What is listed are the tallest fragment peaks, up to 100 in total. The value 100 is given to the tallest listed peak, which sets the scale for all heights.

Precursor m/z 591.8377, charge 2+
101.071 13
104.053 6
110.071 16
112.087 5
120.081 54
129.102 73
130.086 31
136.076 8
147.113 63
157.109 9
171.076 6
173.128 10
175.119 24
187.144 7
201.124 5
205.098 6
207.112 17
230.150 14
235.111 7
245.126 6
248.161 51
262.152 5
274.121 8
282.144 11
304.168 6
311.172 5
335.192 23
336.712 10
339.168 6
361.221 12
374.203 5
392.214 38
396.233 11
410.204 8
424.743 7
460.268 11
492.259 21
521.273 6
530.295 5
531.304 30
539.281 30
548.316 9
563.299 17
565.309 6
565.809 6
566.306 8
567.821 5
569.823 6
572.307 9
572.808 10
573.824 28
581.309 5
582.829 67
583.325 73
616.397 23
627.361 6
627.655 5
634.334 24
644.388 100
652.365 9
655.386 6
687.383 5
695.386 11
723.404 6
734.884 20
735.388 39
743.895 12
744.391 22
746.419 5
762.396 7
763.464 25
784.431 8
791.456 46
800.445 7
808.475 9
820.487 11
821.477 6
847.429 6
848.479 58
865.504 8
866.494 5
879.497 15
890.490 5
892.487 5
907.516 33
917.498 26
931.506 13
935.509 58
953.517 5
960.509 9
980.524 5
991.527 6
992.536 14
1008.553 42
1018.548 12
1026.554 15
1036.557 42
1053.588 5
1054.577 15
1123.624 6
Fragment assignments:
b_6+: 644.388
parent-NH3++: 583.325
y_1-H2O+: 129.102
parent-H2O++: 582.829
y_1+: 147.113
b_9+: 935.509
b_8+: 848.479
imm. F: 120.081
y_2+: 248.161
b_7+: 791.456
y_10-H2O+: 1008.553
b_10+: 1036.557
y_4+: 392.214
a_9+: 907.516
y_1-NH3+: 130.086
b_5+: 531.304
y_5+: 539.281
b_9-H2O+: 917.498
a_7+: 763.464
a_6+: 616.397
y_3+: 335.192
y_10+: 1026.554
y_9+: 879.497
y_2-H2O+: 230.150
b_10-H2O+: 1018.548
a_8+: 820.487
b_7++: 396.233
b_4+: 460.268
y_6+: 652.365
b_8++: 424.743
b_6-NH3+: 627.361
int(FG): 205.098
y_7+: 723.404
y_5-H2O+: 521.273
int(FGV): 304.168
y_4-H2O+: 374.203
imm. R-NH3: 112.087
Best match: RFGVALFGSTK (confidence 0.99)
Modifications: none
Elemental formula: C55H87N15O14
Calculated monoisotopic mass: 1181.6557 Da
Precursor error: +4.4 ppm
Share of listed intensity explained: 64%
Bonds covered: 9 of 10
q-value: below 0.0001
Source protein: Small ribosomal subunit protein uS4 (rpsD, B2UNG3)
Species: Akkermansia muciniphila
Observed mass: 1181.661 Da
Residues whose order the peaks leave open: G3-V4
Apparently also in the isolation window: EGGLAVIHRNNPIDIQAAMVSR [z=4] - y_1+ 175.119, y_2+ 262.152, y_3+ 361.221, y_4+ 492.259, y_5+ 563.299, y_6+ 634.334, y_7+ 762.396

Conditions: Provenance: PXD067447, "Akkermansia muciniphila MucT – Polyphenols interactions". Species: Akkermansia muciniphila ATCC BAA-835. Experimental condition: strain: MucT (ATCC BAA-835); material: cells; medium: basal medium; treatment: vehicle control; time: 12 h. The protease here was trypsin. Precursors were fragmented using HCD; instrument: Orbitrap Exploris 480.